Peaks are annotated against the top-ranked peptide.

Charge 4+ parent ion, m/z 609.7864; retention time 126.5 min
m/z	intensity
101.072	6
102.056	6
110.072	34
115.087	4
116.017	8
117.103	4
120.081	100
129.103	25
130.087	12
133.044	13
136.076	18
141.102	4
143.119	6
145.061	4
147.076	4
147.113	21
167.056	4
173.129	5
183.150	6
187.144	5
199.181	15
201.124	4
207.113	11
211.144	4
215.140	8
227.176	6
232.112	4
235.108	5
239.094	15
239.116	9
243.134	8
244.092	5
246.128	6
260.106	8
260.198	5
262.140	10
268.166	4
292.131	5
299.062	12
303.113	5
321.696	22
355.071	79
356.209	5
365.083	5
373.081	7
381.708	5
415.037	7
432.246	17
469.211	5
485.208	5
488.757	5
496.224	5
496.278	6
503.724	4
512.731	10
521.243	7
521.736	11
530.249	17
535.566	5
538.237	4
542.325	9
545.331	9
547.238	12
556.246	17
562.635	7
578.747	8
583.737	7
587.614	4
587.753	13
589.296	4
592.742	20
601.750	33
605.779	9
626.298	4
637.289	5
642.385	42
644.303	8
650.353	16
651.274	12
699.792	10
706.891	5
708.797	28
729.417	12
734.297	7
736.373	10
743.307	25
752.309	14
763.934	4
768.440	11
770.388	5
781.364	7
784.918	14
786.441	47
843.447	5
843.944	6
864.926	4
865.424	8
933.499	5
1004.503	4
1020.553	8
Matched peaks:
| m/z | ion |
|---|---|
| 147.113 | y1 |
| 262.140 | y2 |
| 432.246 | y4 |
| 545.331 | y5 |
| 642.385 | y6 |
| 321.696 | y6 2+ |
| 729.417 | y7 |
| 786.441 | y8 |
| 933.499 | y9 |
| 239.116 | b2 |
| 644.303 | b5 |
| 781.364 | b6 |
| 521.736 | b9 2+ |
| 601.750 | b10 2+ |
| 708.797 | b12 2+ |
| 752.309 | b13 2+ |
| 129.103 | y1-H2O |
| 130.087 | y1-NH3 |
| 356.209 | y7-H2O 2+ |
| 626.298 | b5-H2O |
| 469.211 | b8-H2O 2+ |
| 512.731 | b9-H2O 2+ |
| 592.742 | b10-H2O 2+ |
| 699.792 | b12-H2O 2+ |
| 743.307 | b13-H2O 2+ |
| 145.061 | int GS |
| 183.150 | int PL-CO |
| 207.113 | int SF-CO |
| 211.144 | int PL |
| 232.112 | int C(+57.02)V-CO |
| 235.108 | int SF |
| 260.106 | int C(+57.02)V |
| 268.166 | int PLG |
| 292.131 | int SFG |
| 496.278 | int PLGLD |
| 102.056 | Imm-E |
| 110.072 | Imm-H |
| 120.081 | Imm-F |
| 133.044 | Imm-C(cam) |
| 136.076 | Imm-Y |
Top hit: HTEYLHSSSC(+57.02)VDSFGSPLGLDK (99%)
Molecular formula: C105H158N28O37S
Theoretical neutral mass: 2435.1063 Da
Precursor mass error: +4.2 ppm
Explained intensity: 56%
Cleavages seen: 14 of 21
Source protein: Zinc finger protein 644 (ZNF644, Q9H582)
Location: 604-625
Organism: Homo sapiens
Order taken from the database: H1-T2, E3-L5, V11-D12, G19-L20

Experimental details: The sample analysed here came from Homo sapiens. The sample: material: colorectal tissue, microdissected cells (FFPE); clinical group: adenoma. Protein digestion was performed with trypsin. Fragmentation technique: HCD.